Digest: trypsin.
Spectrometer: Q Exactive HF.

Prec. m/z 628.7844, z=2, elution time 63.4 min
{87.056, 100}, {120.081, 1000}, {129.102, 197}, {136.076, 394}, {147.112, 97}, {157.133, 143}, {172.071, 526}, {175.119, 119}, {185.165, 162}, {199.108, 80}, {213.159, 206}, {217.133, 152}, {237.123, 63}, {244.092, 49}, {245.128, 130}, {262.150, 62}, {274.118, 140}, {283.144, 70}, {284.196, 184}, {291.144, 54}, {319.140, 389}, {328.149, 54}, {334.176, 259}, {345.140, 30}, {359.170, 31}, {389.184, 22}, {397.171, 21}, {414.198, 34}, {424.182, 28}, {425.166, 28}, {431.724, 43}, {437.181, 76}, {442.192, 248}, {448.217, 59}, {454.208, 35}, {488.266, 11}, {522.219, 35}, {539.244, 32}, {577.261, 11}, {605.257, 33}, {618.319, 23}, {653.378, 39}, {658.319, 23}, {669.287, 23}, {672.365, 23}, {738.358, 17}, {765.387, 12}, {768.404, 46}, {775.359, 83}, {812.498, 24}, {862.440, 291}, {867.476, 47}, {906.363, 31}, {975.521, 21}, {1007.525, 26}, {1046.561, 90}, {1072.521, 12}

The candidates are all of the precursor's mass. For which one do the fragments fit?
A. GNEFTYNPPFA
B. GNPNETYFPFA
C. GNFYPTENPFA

Answer: C
Matched b and y ions by option: 3 for A, 3 for B and 7 for C.

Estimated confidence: 99%
Assigned peaks: 237.123 [y2]; 334.176 [y3]; 448.217 [y4]; 577.261 [y5]; 775.359 [y7]; 172.071 [b2]; 319.140 [b3]; 906.363 [b8-NH3]; 291.144 [a3]; 199.108 [internal-PT]; 217.133 [internal-PF-CO]; 244.092 [internal-EN]; 245.128 [internal-PF]; 328.149 [internal-PTE]; 345.140 [internal-TEN]; 359.170 [internal-NPF]; 442.192 [internal-PTEN]; 539.244 [internal-PTENP]; 87.056 [imm N]; 120.081 [imm F]; 136.076 [imm Y]
Another precursor seems to contribute: ALGM(ox)VDAFIFR, charge 2, m/z 628.33; its peaks: 175.119 [y1]; 389.184 [b4]; 653.378 [y5]; 768.404 [y6]; 867.476 [y7]